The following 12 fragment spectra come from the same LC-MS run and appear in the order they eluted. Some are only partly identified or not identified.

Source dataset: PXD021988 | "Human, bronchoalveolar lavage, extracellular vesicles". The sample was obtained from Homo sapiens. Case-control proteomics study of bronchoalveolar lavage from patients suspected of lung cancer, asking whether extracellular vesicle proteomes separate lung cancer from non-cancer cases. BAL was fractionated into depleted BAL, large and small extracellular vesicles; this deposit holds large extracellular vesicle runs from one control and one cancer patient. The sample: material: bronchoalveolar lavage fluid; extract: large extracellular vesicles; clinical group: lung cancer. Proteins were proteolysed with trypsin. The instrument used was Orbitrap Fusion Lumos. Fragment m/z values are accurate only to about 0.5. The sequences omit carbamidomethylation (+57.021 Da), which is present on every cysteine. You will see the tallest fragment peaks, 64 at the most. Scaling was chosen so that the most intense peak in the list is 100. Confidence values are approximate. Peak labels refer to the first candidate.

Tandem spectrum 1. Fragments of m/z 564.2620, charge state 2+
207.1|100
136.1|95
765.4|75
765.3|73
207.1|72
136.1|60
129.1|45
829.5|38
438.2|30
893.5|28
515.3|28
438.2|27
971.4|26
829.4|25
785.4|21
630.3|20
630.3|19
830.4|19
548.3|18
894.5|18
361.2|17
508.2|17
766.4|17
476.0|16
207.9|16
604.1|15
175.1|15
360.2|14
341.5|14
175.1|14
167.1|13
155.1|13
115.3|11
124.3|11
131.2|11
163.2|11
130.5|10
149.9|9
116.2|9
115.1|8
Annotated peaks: no assignments
Best match: unidentified
Neutral mass: 1126.509 Da

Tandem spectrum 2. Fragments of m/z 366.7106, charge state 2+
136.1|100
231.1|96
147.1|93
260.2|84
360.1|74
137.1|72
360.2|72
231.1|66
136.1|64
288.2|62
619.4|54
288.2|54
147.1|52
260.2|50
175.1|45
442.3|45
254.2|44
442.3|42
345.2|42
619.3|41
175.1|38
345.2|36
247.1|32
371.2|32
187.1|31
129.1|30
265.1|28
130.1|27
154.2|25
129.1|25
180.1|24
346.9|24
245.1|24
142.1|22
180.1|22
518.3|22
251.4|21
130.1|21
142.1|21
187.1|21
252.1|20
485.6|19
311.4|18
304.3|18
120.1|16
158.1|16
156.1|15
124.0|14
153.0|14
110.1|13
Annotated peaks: no assignments
Best match: no reliable match
Neutral mass: 731.407 Da

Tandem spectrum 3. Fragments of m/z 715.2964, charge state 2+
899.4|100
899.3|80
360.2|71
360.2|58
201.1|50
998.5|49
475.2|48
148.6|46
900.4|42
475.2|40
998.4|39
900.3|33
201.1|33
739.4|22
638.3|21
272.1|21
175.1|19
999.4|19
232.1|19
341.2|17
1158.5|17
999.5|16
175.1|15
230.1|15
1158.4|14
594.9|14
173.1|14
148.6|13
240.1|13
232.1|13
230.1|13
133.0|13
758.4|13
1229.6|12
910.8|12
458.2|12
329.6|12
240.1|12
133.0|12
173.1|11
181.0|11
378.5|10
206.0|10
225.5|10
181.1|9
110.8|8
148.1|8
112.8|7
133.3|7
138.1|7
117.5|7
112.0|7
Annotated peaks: no assignments
Best match: not identified
Neutral mass: 1428.578 Da

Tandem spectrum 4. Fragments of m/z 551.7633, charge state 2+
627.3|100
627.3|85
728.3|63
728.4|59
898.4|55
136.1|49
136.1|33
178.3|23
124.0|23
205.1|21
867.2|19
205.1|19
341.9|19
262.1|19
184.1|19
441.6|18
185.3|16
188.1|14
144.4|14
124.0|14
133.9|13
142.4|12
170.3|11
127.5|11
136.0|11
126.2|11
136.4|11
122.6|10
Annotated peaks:
627.3 → y(5)
728.3 → y(6) +T
898.4 → y(8) +GL
205.1 → b(2) +GM[Oxidation]
262.1 → b(3) +G
Best match: GM[Oxidation]GLTPEEPR
Estimated confidence: 90%
Not ruled out: nothing close
Precursor mass error: -0.4 ppm | Cleavages seen: 4 of 9 | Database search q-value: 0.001 | Protein: FYN-binding protein 2 (FYB2, Q5VWT5) | Neutral mass: 1101.512 Da | Order taken from the database: G1-M2, P6-R10

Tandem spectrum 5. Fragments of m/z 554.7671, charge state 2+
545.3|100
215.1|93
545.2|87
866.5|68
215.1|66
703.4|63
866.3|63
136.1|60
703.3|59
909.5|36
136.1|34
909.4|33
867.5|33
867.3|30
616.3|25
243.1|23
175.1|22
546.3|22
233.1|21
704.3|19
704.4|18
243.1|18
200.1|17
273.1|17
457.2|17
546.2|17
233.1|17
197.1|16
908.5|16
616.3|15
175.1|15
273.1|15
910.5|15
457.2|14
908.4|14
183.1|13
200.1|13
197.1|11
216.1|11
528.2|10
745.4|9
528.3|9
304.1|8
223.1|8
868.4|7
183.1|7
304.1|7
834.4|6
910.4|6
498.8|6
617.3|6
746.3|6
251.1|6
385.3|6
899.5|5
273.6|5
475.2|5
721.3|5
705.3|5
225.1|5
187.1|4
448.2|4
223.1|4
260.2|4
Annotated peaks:
175.1 → y(1) +R
448.2 → y(4) +TGD
545.3 → y(5) +P
616.3 → y(6) +A
703.4 → y(7) +S
866.5 → y(8) +Y
243.1 → b(2) +EI
528.2 → y(5)-NH3
225.1 → b(2)-H2O
475.2 → b(4)-H2O
215.1 → a(2)
273.1 → y(2)-NH3 or y(5)²⁺
136.1 → Y immonium
704.3 → y(7) M+1
867.3 → y(8) M+1
Best match: EIYSAPTGDR
Estimated confidence: 99%
Not ruled out: nothing close
Precursor mass error: -0.0 ppm | Cleavages seen: 6 of 9 | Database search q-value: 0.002 | Protein: Dual oxidase 1 (DUOX1, Q9NRD9) | Neutral mass: 1107.520 Da | Order taken from the database: E1-I2, T7-D9

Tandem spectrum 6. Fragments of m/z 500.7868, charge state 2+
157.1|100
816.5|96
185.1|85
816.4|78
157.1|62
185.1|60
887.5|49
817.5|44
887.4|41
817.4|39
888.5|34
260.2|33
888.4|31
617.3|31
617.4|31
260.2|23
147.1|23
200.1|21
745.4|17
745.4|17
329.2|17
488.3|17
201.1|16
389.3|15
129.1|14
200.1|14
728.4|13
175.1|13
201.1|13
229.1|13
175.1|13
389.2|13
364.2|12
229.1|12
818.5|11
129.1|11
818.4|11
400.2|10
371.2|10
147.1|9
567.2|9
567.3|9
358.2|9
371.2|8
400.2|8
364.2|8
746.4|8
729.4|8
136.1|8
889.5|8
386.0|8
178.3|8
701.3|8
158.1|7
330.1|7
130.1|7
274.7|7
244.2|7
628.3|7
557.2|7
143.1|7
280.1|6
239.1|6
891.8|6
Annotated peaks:
147.1 → y(1) +K
260.2 → y(2) +L
389.3 → y(3) +E
488.3 → y(4) +V
617.3 → y(5) +E
745.4 → y(6) +Q
816.5 → y(7) +A
887.5 → y(8) +A
185.1 → b(2) +LA
129.1 → y(1)-H2O
371.2 → y(3)-H2O
728.4 → y(6)-NH3
239.1 → b(3)-NH3
157.1 → a(2)
746.4 → y(6) M+1
817.4 → y(7) M+1
888.4 → y(8) M+1
Best match: LAAQEVELK
Estimated confidence: 99%
Not ruled out: nothing close
Precursor mass error: -1.0 ppm | Cleavages seen: 8 of 8 | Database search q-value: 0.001 | Protein: Dynein axonemal heavy chain 9 (DNAH9, Q9NYC9) | Neutral mass: 999.559 Da | Order taken from the database: none

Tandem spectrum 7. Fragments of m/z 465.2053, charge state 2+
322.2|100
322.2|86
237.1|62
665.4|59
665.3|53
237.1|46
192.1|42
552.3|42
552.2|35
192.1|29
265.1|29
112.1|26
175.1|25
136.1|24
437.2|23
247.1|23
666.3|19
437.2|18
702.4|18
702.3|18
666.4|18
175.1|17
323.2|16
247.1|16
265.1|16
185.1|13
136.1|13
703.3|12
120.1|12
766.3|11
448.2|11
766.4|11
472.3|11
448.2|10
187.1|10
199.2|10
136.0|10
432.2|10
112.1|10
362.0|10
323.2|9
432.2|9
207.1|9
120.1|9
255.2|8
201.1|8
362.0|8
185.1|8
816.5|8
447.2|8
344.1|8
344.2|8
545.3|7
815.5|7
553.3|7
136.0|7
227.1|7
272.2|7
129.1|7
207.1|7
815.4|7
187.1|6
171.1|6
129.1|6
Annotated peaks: no assignments
Best match: no reliable match
Neutral mass: 928.396 Da

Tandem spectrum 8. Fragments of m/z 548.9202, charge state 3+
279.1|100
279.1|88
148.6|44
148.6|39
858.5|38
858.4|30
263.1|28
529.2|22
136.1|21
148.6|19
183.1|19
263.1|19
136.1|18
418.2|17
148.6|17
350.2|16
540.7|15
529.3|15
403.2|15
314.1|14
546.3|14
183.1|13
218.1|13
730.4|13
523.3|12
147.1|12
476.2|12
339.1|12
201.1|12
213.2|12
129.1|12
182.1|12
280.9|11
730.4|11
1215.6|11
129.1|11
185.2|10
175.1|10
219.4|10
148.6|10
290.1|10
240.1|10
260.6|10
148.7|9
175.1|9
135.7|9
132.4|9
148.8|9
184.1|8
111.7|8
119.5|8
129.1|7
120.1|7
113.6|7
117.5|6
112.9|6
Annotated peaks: no assignments
Best match: no reliable match
Neutral mass: 1643.739 Da

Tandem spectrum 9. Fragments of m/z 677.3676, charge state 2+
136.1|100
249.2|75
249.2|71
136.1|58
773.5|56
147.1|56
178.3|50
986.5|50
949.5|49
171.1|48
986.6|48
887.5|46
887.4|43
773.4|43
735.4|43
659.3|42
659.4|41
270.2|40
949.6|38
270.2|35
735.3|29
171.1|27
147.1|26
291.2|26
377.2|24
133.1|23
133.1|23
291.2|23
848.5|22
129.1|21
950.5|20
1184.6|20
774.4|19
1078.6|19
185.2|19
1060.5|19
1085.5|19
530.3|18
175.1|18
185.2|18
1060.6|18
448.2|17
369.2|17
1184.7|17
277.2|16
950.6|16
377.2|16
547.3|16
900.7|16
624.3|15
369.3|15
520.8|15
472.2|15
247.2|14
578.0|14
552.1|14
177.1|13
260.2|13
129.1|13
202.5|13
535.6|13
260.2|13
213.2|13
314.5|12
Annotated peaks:
147.1 → y(1) +K
448.2 → y(4) +ATE
547.3 → y(5) +V
735.4 → y(7) +ST
848.5 → y(8) +L
949.5 → y(9) +T
277.2 → b(2) +YL
1078.6 → b(10)
129.1 → y(1)-H2O
1060.6 → b(10)-H2O
249.2 → a(2)
377.2 → y(3) or a(3)
530.3 → y(5)-NH3 or y(10)-H2O²⁺
Best match: YLQTLSTVATEK
Estimated confidence: 99%
Not ruled out: nothing close
Precursor mass error: +1.4 ppm | Cleavages seen: 8 of 11 | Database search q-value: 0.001 | Protein: Stomatin-like protein 3 (STOML3, Q8TAV4) | Neutral mass: 1352.721 Da | Order taken from the database: Y1-L2, S6-T7, A9-T10

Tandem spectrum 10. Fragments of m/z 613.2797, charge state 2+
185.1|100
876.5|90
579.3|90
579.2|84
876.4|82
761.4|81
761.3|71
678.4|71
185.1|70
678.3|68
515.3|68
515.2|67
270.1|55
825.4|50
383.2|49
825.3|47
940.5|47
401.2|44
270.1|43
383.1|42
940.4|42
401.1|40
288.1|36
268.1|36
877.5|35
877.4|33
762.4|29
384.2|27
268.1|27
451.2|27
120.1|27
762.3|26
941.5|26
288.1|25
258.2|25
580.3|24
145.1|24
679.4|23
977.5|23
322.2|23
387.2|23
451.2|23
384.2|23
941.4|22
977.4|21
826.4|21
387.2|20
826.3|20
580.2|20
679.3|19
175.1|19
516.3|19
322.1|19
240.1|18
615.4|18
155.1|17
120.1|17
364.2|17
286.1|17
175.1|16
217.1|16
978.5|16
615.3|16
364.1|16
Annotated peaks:
175.1 → y(1) +R
322.2 → y(2) +M[Oxidation]
451.2 → y(3) +E
579.3 → y(4) +Q
678.4 → y(5) +V
825.4 → y(6) +F
940.5 → y(7) +D
185.1 → b(2) +[Acetyl]-AA
286.1 → b(3) +T
401.2 → b(4) +D
268.1 → b(3)-H2O
383.2 → b(4)-H2O
258.2 → a(3)
120.1 → F immonium
580.2 → y(4) M+1
679.3 → y(5) M+1
826.3 → y(6) M+1
941.4 → y(7) M+1
Best match: [Acetyl]-AATDFVQEM[Oxidation]R
Estimated confidence: 99%
Not ruled out: nothing close
Precursor mass error: +0.3 ppm | Cleavages seen: 8 of 9 | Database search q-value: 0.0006 | Protein: Small integral membrane protein 5 (SMIM5, Q71RC9) | Neutral mass: 1224.545 Da | Order taken from the database: A1-A2

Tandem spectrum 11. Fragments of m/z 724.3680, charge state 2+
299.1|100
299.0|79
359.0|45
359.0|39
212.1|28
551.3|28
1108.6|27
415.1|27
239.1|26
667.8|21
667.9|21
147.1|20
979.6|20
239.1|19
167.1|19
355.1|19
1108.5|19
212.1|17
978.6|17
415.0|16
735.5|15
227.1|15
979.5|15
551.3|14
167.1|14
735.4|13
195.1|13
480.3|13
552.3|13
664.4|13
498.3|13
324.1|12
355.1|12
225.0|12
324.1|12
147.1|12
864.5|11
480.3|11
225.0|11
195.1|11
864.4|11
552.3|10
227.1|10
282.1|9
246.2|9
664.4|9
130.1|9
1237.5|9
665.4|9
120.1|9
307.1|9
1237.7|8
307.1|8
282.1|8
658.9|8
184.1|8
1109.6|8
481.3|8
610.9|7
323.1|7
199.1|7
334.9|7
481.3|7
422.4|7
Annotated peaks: no assignments
Best match: unassigned
Neutral mass: 1446.721 Da

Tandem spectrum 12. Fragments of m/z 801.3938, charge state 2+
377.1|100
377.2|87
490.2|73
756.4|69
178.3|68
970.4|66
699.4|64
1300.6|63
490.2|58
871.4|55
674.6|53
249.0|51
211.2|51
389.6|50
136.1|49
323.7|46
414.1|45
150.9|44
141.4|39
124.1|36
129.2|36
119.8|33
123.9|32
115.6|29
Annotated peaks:
699.4 → y(5)
756.4 → y(6) +G
871.4 → y(7) +D
970.4 → y(8) +V
1300.6 → y(11) +TTQ
136.1 → Y immonium
Best match: DSVTTQVDGVVYYR
Estimated confidence: 90%
Not ruled out: nothing close
Precursor mass error: -0.2 ppm | Cleavages seen: 5 of 13 | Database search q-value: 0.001 | Protein: Stomatin-like protein 3 (STOML3, Q8TAV4) | Neutral mass: 1600.773 Da | Order taken from the database: D1-V3, T4-Q6, V10-R14